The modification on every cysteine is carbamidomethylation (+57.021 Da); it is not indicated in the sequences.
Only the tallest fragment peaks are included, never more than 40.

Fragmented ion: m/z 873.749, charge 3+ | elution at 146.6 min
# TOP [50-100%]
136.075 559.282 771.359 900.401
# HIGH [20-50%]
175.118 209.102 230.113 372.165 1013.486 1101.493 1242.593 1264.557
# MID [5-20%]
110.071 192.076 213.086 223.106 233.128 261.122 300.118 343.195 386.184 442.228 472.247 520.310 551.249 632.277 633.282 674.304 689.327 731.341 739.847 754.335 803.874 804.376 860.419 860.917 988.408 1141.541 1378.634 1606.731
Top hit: AHYPYPDSGIYITQIEPDSPAER
Posterior probability: 99%
Modified residues: none
Calculated mass: 2618.2289 Da
Bonds covered: 15 of 22
Protein's organism: Brugia malayi
Neutral mass: 2618.225 Da
Order not fixed by the main ion series: A1-H2, P4-Y5, P6-G9, P20-E22
Peak labels: 110.071 = imm. H, 136.075 = imm. Y, 175.118 = y1, 209.102 = b2, 213.086 = internal-PD, 230.113 = internal-TQ, 233.128 = internal-YP-CO, 261.122 = internal-YP, 300.118 = internal-PDS, 343.195 = internal-ITQ, 372.165 = b3, 386.184 = y7++, 472.247 = y4, 551.249 = b10++, 559.282 = y5, 632.277 = b5, 633.282 = internal-PDSGIY, 674.304 = y6, 689.327 = b12++, 739.847 = b13++, 754.335 = y7-NH3, 771.359 = y7, 803.874 = b14++, 804.376 = y21+++, 860.419 = b15++, 860.917 = b15++ M+1, 900.401 = y8, 988.408 = b9, 1013.486 = y9, 1101.493 = b10, 1141.541 = y10, 1242.593 = y11, 1264.557 = b11, 1606.731 = b14

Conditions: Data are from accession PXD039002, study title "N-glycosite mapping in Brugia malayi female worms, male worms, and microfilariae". Species: Brugia malayi. Sample conditions: material: whole worms; time: adult male; treatment: PNGase F deglycosylation in 18O water; extract: total tryptic peptides (no enrichment). The proteins had been digested by trypsin. The peptides were measured on Q Exactive.